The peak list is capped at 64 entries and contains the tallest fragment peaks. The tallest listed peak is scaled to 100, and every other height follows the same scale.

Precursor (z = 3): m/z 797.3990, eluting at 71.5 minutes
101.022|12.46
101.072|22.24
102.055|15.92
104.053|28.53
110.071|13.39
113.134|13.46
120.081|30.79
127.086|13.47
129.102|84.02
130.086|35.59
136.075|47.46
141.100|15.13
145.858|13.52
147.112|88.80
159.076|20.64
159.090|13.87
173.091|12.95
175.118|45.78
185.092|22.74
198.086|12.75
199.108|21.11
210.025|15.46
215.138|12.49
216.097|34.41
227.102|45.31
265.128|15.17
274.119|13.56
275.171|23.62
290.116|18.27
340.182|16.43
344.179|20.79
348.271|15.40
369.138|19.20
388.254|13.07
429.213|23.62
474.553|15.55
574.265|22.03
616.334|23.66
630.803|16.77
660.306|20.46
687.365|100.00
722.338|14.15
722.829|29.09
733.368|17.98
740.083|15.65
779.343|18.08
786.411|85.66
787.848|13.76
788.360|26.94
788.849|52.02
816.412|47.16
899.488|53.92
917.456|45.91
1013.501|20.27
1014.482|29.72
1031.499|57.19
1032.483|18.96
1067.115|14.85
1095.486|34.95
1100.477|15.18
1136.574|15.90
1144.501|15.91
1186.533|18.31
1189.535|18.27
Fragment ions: 102.055 -> imm. E, 104.053 -> imm. M, 129.102 -> y1-18, 130.086 -> y1-17, 147.112 -> y1, 198.086 -> internal GGT-18, 216.097 -> internal GGT, 275.171 -> y2, 344.179 -> b6^2, 388.254 -> y3, 574.265 -> b5, 616.334 -> y5, 687.365 -> y6, 786.411 -> b7, 816.412 -> y7, 899.488 -> b8, 917.456 -> y8, 1013.501 -> y9-18, 1014.482 -> y9-17, 1031.499 -> y9
First choice: KMDAQIVIGGTNMNTEANNLQK 99%
Modifications: none; Precursor error: +0.9 ppm; Intensity explained: 48%; Bonds covered: 12 of 21; Measured neutral mass: 2389.175 Da; Order not shown by the fragments: K1-Q5, G9-M13

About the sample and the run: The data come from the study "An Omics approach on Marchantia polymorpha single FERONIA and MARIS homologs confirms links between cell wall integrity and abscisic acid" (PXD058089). Sample species: Marchantia polymorpha. Sample conditions: run type: fraction series; material: thallus with rhizoids; pooled conditions: Tak-1, Tak-2, Mpfer-1, Mpmri-1; extract: strong cation exchange fractionation; fraction: SCX fraction 7. The peptides result from digestion with trypsin. Fragmentation by HCD; spectra measured on Q Exactive Plus.